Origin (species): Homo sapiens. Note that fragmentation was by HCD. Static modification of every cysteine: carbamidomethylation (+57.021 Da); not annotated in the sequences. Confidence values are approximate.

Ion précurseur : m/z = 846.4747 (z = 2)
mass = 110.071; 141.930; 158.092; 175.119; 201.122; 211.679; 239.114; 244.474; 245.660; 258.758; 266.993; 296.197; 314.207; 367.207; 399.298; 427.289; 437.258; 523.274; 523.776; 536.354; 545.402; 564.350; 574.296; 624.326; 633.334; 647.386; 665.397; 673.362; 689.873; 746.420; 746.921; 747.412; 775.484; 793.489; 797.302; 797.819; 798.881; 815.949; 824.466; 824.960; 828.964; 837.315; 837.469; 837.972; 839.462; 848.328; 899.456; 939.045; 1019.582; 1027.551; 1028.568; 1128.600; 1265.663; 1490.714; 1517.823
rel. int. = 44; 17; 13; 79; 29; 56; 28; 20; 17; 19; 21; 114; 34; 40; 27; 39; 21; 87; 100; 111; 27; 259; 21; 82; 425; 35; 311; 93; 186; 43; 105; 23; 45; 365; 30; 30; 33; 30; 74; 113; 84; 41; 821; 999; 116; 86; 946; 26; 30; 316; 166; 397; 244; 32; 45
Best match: VTLLHTKPEVAAQER
Estimated probability: 99%
Modifications: none; Formula: C74H126N22O23; Error: -1.0 ppm; Cleavages seen: 9 of 14; Protein match: Advillin (AVIL, O75366); Location: 374-388; Species: Homo sapiens
Explained peaks:
175.119,y(1)
574.296,y(5)
673.362,y(6)
899.456,y(8)
1027.551,y(9)
1128.600,y(10)
1265.663,y(11)
633.334,y(11)++
689.873,y(12)++
746.420,y(13)++
201.122,b(2)
314.207,b(3)
427.289,b(4)
564.350,b(5)
665.397,b(6)
793.489,b(7)
1019.582,b(9)
1517.823,b(14)
158.092,y(1)-NH3
624.326,y(11)-H2O++
296.197,b(3)-H2O
647.386,b(6)-H2O
775.484,b(7)-H2O
437.258,b(8)-NH3++
399.298,a(4)
536.354,a(5)
837.469,prec-H2O++
837.972,prec-NH3++
239.114,internal-HT
367.207,internal-HTK
110.071,imm H